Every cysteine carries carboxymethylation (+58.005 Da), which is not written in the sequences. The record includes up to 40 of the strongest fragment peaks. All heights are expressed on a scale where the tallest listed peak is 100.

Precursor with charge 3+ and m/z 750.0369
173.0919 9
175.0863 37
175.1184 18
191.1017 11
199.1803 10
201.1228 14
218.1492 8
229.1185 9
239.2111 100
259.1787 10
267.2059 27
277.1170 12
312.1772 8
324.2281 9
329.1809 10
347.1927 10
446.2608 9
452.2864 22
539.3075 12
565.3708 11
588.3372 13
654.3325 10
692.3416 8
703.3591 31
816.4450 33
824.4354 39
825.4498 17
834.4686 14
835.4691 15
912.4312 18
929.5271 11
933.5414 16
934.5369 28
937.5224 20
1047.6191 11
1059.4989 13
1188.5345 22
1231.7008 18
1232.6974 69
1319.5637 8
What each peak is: y2-NH3 (201.12), y2 (218.15), y3-H2O (329.18), y3 (347.19), y4 (446.26), y6 (588.34), y7 (703.36), y8 (816.45), b9 (912.43), y9 (929.53), b10 (1059.50), b11 (1188.53)
Assignment: IPGEVEASEFEMILDAAVEAK
Estimated probability: 99%
Modifications: none | Formula: C99H158N22O35S | Precursor error: -4.1 ppm | Bond coverage: 10 of 20 | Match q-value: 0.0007 | Neutral mass: 2247.089 Da

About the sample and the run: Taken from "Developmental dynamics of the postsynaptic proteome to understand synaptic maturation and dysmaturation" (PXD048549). The study's record names Callithrix jacchus and Mus musculus. Conditions of this sample: health: normal; time: adult; extract: postsynaptic density fraction. Enzyme: trypsin. Mass spectrometer Q Exactive HF-X, fragmentation HCD.